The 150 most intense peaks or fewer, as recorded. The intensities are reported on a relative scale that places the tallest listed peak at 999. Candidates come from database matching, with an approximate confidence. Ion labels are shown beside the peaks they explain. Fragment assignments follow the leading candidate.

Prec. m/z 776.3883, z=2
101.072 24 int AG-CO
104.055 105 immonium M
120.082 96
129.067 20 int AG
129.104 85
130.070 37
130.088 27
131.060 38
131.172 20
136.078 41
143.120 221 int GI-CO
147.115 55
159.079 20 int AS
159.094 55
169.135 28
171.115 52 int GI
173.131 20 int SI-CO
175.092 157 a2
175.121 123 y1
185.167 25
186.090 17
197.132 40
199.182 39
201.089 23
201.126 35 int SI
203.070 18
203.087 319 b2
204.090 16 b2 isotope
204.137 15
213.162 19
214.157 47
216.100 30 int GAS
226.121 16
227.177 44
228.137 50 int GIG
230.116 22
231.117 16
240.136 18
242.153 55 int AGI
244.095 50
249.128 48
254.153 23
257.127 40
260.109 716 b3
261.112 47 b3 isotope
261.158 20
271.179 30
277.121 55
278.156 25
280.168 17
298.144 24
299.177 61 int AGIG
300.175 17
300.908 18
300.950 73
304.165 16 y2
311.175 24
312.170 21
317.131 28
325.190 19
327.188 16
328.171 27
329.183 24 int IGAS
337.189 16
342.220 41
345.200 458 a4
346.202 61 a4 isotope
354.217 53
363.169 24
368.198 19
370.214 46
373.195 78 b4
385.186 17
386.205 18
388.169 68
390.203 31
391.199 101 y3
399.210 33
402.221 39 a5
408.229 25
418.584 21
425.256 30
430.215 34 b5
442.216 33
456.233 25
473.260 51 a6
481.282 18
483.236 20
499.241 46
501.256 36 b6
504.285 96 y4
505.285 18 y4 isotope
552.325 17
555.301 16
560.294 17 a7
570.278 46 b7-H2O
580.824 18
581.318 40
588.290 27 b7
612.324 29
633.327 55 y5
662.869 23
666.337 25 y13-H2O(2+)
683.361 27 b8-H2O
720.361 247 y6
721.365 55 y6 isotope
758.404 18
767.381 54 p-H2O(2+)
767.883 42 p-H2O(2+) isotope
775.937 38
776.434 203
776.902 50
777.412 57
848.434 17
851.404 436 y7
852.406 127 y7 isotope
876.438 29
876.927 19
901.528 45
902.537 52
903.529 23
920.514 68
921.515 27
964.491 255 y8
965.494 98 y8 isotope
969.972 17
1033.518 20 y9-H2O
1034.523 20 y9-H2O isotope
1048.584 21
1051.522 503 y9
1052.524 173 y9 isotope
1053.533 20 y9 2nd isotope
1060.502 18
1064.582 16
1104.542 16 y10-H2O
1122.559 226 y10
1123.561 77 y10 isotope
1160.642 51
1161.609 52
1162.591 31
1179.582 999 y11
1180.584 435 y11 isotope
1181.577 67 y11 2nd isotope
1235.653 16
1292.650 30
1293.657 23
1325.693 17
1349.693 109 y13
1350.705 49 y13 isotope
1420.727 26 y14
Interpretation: MAGIGASIMSEISER - secure
Formula: C63H110N18O23S2
Precursor error: +12.1 ppm
Explained intensity: 70%
Bond coverage: 14 of 14
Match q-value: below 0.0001
Residues whose order the peaks leave open: none

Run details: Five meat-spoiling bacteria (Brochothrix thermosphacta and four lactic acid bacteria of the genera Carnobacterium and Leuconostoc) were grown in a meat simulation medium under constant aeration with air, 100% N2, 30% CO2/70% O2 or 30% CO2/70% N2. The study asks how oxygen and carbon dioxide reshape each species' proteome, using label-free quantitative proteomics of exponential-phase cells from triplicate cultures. Recorded for this sample: material: bacterial cells; medium: meat simulation medium; time: exponential growth phase. The enzyme used for digestion was trypsin. Spectra from Q Exactive HF-X, fragmentation method HCD.